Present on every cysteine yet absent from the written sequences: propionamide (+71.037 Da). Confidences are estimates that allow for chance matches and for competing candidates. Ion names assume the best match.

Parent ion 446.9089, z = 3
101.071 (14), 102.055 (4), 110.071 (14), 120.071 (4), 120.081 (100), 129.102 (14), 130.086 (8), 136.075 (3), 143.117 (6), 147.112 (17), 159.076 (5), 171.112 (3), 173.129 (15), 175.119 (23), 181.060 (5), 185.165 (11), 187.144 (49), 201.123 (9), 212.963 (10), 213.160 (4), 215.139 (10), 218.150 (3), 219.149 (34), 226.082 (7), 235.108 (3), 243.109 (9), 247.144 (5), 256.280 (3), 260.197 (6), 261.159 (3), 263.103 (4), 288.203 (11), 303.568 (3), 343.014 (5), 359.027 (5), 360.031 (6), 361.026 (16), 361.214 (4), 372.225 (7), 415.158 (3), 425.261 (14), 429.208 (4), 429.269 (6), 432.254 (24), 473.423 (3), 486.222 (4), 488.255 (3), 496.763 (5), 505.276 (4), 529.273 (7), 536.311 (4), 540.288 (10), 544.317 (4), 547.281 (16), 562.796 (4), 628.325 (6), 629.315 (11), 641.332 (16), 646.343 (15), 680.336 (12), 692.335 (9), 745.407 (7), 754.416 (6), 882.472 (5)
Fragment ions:
175.12 y1
288.20 y2
425.26 y3
540.29 y4
641.33 y5
754.42 y6
882.47 y7
562.80 y9^2
215.14 b2
496.76 y8-H2O^2
187.14 a2
101.07 imm Q
110.07 imm H
Candidate: TLNQQLTN[Deamidated]HIR 0.99
Modifications: deamidation on N8; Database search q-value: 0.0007; Organism: Bos taurus

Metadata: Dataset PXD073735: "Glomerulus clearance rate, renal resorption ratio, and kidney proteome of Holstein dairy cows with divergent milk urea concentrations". Species: Bos taurus. Protein cleavage by trypsin. Acquired on Q Exactive HF.